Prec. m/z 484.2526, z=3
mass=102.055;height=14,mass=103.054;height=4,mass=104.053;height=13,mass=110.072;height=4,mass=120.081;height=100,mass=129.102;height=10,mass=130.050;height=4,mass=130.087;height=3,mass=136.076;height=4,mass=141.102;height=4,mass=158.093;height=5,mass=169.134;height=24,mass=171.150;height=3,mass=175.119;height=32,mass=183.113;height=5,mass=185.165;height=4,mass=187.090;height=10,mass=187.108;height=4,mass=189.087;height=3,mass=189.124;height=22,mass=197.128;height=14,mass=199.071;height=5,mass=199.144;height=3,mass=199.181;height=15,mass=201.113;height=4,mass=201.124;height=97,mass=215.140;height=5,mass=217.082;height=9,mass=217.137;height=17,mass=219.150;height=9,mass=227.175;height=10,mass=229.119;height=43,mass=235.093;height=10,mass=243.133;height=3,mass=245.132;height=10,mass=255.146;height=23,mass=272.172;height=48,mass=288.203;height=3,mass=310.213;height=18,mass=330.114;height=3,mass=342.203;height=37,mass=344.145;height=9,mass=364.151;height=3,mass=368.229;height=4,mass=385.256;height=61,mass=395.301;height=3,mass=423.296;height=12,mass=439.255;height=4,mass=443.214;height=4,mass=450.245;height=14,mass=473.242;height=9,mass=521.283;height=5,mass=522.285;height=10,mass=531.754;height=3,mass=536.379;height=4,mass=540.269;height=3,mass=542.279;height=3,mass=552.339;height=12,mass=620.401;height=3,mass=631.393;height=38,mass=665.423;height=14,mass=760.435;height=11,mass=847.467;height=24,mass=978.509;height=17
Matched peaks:
| m/z | ion |
|---|---|
| 175.12 | y1 +R |
| 272.17 | y2 +P |
| 385.26 | y3 +L |
| 631.39 | y5 +FV |
| 760.44 | y6 +E |
| 847.47 | y7 +S |
| 978.51 | y8 +M |
| 229.12 | b2 +DL |
| 342.20 | b3 +L |
| 473.24 | b4 +M |
| 158.09 | y1-NH3 |
| 255.15 | y2-NH3 |
| 368.23 | y3-NH3 |
| 201.12 | a2 |
| 189.09 | internal SE-CO |
| 199.07 | internal SE-H2O |
| 199.18 | internal LL-CO |
| 217.08 | internal SE |
| 217.14 | internal LM-CO |
| 227.18 | internal LL |
| 245.13 | internal LM |
| 310.21 | internal VLP |
| 364.15 | internal SEF |
| 102.06 | Imm-E |
| 104.05 | Imm-M |
| 120.08 | Imm-F |
Interpretation: DLLMMSEFVLPR (firm)
PTMs: none
Mass error: -0.0 ppm
Bonds covered: 9 of 11
From protein: E3 ubiquitin-protein ligase UBR3 (UBR3, Q6ZT12)
Location: 201-212
Order not fixed by the main ion series: D1-L2, F8-V9

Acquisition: Sample organism: Homo sapiens. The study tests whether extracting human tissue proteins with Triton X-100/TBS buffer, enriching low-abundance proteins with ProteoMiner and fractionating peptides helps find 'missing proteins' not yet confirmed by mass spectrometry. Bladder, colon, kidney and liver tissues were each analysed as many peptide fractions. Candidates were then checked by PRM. Conditions of this sample: material: kidney tissue; method: LC-MS/MS, Q Exactive HF. Digestion protease: trypsin. Precursor fragmentation: HCD.